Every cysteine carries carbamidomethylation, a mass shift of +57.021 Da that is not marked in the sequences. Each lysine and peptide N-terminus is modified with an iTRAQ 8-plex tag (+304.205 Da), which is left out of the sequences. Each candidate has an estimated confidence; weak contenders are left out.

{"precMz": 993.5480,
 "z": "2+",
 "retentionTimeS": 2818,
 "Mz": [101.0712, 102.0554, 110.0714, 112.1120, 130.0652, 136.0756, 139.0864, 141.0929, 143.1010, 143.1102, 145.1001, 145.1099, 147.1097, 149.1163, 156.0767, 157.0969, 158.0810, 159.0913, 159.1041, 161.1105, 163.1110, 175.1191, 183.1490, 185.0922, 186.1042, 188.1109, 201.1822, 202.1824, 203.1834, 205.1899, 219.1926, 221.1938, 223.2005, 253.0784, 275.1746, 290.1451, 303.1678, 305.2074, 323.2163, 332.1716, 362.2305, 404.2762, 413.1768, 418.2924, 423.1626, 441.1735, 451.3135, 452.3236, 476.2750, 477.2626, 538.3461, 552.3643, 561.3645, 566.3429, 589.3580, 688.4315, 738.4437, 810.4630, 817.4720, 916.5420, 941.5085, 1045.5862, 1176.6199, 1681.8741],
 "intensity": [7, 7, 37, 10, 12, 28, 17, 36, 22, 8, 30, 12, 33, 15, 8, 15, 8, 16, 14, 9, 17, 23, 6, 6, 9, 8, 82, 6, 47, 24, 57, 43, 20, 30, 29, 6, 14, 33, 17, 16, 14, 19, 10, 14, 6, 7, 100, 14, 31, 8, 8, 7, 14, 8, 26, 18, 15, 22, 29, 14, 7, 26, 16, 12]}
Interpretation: GNIVEVEMPFDK
Confidence: 99%
Mods: only the fixed ones
Elemental formula: C75[13C]14H144N20[15N]2O26S
Calculated mass: 1985.0753 Da
Mass error: +3.1 ppm
Share of listed intensity explained: 26%
Backbone bonds with an ion: 10 of 11
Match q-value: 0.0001
Taxon: Penaeus vannamei
Precursor neutral mass: 1985.081 Da
Cleavage: one end was not made by the enzyme
Residues whose order the peaks leave open: P9-F10
Peak annotations: y1 at 451.3135 | y2 at 566.3429 | y4 at 810.4630 | y5 at 941.5085 | b1 at 362.2305 | b2 at 476.2750 | b3 at 589.3580 | b4 at 688.4315 | b5 at 817.4720 | b6 at 916.5420 | b7 at 1045.5862 | b8 at 1176.6199 | a3 at 561.3645 | imm. E at 102.0554

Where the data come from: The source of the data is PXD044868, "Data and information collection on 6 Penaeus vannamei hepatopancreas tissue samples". Sample organism: Penaeus vannamei. The sample: material: hepatopancreas; treatment: white spot syndrome virus infection; time: 12 h post infection. The peptides come from proteins digested with trypsin. MS/MS acquired on Q Exactive HF.